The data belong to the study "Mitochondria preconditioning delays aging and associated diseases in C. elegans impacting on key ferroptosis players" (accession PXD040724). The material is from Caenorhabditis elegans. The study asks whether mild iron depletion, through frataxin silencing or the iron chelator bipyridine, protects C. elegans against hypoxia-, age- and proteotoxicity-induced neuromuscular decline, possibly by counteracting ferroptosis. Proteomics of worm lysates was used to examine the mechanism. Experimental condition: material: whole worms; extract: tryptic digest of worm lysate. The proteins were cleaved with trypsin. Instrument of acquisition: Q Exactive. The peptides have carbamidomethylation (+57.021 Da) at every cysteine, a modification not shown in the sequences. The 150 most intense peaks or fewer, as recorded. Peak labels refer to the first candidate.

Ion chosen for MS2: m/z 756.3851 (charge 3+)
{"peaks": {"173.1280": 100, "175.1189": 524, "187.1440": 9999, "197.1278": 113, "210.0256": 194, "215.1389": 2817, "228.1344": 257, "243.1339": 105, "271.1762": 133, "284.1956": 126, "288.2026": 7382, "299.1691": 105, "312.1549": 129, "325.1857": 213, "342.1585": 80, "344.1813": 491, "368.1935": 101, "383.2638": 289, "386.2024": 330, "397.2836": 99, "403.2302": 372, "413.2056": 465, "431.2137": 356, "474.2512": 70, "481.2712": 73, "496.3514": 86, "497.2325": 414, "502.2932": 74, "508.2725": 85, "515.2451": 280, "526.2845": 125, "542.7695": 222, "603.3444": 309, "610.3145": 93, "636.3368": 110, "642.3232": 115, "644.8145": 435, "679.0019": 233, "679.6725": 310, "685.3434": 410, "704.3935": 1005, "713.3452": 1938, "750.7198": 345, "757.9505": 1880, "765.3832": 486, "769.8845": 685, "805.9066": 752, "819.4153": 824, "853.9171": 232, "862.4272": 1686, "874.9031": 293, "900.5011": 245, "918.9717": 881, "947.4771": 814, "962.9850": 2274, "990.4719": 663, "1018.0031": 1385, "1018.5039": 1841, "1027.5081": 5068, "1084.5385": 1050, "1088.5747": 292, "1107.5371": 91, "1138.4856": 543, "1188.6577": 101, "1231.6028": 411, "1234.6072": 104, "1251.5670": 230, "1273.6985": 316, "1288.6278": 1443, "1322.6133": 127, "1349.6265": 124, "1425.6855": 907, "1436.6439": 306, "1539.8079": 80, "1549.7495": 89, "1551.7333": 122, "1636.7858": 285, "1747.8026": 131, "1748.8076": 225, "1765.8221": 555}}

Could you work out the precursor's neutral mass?
Neutral mass = 3 × (m/z − 1.00728) = 2266.133 Da.

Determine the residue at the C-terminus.
The residue is arginine (R).

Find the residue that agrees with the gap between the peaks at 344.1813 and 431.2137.
The interval measures 87.0324 and matches serine (S), residue mass 87.0320.

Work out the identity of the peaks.
175.1189: y1, 187.1440: a2, 197.1278: b2-H2O, 215.1389: b2, 228.1344: int(LN), 243.1339: int(IE), 271.1762: y2-NH3, 288.2026: y2, 299.1691: int(LNA), 344.1813: b3, 386.2024: y3-NH3, 403.2302: y3, 413.2056: b4-H2O, 431.2137: b4, 502.2932: y4, 526.2845: b5-H2O, 542.7695: y9^2, 603.3444: y5, 644.8145: y11^2, 704.3935: y6, 713.3452: y12^2, 769.8845: y13^2, 819.4153: y7, 853.9171: y15-NH3^2, 862.4272: y15^2, 918.9717: y16^2, 947.4771: y8, 990.4719: b18^2, 1018.0031: y18-H2O^2, 1018.5039: y18-H2O^2 13C, 1084.5385: y9, 1231.6028: y10, 1288.6278: y11, 1425.6855: y12, 1748.8076: b16-NH3

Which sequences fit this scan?
TIESLNALHGFHQDTTVDLR 99%